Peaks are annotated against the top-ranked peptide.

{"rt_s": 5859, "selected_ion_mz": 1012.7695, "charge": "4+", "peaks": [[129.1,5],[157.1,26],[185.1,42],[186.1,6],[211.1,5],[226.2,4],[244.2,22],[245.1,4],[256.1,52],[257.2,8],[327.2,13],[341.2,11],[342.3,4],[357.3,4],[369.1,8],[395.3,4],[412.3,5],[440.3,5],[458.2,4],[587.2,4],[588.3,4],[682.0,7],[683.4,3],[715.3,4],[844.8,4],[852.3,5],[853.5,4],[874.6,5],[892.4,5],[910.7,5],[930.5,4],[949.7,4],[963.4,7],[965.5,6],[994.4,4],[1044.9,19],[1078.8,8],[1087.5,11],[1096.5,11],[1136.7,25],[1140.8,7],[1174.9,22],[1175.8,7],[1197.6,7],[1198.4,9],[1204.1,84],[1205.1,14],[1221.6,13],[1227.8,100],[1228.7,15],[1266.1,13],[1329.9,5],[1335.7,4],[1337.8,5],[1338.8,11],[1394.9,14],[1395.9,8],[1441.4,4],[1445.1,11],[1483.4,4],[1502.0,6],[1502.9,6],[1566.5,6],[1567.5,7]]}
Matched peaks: a(2) 157.1; b(2) 185.1; y(2)-H2O 226.2; y(2) 244.2; b(3) 256.1; a(4) 341.2; y(3) 357.3; b(4) 369.1; y(4) 458.2; y(5) 587.2; y(6) 715.3; y(7) 852.3; y(8) 965.5; b(18)²⁺ 994.4; y(26)³⁺ 1044.9; y(9) 1078.8; y(18)²⁺ 1096.5; y(19)-H2O²⁺ 1136.7; y(29)³⁺ 1174.9; y(23)²⁺ 1394.9; y(25)²⁺ 1502.0; y(26)²⁺ 1566.5
Assignment: LAALASDFQEDVLQEKVEEIAEQEHFLLHQETLPK (0.99)
Modifications: none; Calculated monoisotopic mass: 4047.0477 Da; Intensity explained: 40%; Cleavages seen: 17 of 34; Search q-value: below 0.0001; From protein: Nuclear pore complex protein Nup133 (XELAEV_18018579mg, A0A974DD84); Position in protein: 960-994; Residues whose order the peaks leave open: L1-A2, A5-S6, D7-Q9, D11-V12, L13-V17, E19-F26, P34-K35

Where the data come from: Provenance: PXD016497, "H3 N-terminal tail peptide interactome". The biological source of the sample is Xenopus laevis. Sample details: material: egg extract; extract: biotinylated H3.3 N-terminal tail peptide pull-down, streptavidin beads. Cleavage enzyme: trypsin. MS/MS on Orbitrap Fusion, fragmentation by HCD. Fragment tolerance: 0.5 m/z.